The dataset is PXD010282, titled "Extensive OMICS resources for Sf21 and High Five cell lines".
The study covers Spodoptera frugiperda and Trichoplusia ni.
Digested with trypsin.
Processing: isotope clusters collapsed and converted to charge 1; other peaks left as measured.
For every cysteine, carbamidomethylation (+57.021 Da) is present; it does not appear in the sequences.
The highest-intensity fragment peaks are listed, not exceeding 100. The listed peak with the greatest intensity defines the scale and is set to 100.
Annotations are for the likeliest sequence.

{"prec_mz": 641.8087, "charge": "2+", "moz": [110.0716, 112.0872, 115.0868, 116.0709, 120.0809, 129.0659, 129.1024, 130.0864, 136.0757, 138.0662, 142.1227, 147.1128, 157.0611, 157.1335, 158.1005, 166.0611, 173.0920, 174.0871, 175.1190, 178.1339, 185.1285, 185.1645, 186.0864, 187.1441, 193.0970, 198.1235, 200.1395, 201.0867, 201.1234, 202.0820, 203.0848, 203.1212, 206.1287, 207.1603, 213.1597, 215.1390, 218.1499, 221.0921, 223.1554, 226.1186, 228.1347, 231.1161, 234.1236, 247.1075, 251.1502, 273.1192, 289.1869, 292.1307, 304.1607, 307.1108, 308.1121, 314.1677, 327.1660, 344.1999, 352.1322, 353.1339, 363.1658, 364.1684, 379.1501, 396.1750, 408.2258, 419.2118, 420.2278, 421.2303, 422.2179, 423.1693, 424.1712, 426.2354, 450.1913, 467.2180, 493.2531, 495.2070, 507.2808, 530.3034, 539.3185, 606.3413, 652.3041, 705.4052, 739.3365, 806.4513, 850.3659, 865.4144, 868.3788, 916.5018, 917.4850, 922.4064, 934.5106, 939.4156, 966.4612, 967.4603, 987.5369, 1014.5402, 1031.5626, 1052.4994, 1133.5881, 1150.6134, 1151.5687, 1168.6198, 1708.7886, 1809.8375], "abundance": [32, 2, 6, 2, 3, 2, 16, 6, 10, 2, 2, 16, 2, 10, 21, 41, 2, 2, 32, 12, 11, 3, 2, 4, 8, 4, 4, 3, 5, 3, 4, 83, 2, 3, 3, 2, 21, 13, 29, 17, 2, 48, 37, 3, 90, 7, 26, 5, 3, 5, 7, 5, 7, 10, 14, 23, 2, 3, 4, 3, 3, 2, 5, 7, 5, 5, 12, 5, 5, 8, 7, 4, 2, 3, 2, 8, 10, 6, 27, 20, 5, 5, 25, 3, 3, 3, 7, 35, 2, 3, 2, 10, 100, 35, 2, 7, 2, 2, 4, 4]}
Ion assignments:
- 175.1190: y1
- 304.1607: y2
- 652.3041: y5
- 739.3365: y6
- 868.3788: y7
- 939.4156: y8
- 1052.4994: y9
- 1151.5687: y10
- 231.1161: b2
- 344.1999: b3
- 850.3659: y7-H2O
- 203.1212: a2
- 273.1192: int(SGQ)
- 112.0872: R-NH3 immonium
- 136.0757: Y immonium
Peptide candidates:
1) MVLAESGQYER, 99%
Modified residues: none | Monoisotopic mass: 1281.6023 Da | Mass error: +0.4 ppm | Matched intensity: 29% | Bonds covered: 8 of 10 | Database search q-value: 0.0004 | Termini: one end was not made by the enzyme | Stretches of unproven order: G7-Y9